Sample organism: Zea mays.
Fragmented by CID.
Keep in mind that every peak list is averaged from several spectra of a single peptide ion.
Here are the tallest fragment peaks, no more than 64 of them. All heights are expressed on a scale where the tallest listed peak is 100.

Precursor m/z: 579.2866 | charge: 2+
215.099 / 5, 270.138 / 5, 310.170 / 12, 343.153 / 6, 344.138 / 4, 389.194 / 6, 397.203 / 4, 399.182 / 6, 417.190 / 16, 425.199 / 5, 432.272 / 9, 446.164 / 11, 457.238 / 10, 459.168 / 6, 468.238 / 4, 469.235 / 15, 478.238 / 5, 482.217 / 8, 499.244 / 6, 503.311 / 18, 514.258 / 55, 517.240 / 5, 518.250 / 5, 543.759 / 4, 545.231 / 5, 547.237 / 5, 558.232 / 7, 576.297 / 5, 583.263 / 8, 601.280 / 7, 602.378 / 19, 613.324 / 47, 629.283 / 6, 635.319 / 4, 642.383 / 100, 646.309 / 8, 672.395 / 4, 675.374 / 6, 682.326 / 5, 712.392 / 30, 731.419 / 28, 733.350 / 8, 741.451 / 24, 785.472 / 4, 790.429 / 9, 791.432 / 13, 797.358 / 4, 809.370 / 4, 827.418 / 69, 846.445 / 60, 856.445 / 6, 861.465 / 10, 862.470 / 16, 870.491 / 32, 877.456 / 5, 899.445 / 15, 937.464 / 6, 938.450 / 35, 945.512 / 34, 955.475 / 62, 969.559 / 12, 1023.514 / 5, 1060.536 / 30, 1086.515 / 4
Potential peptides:
* AMQDVVGFYK | 99%
PTMs: none | Theoretical neutral mass: 1156.5587 Da | Order not fixed by the main ion series: Y9-K10
Fragment ions: 310.170 [y2], 457.238 [y3], 514.258 [y4], 613.324 [y5], 712.392 [y6], 827.418 [y7], 955.475 [y8], 478.238 [y8^2], 1086.515 [y9], 543.759 [y9^2], 446.164 [b4], 545.231 [b5], 937.464 [y8-18], 938.450 [y8-17], 469.235 [y8-18^2], 517.240 [a5], 343.153 [internal QDV]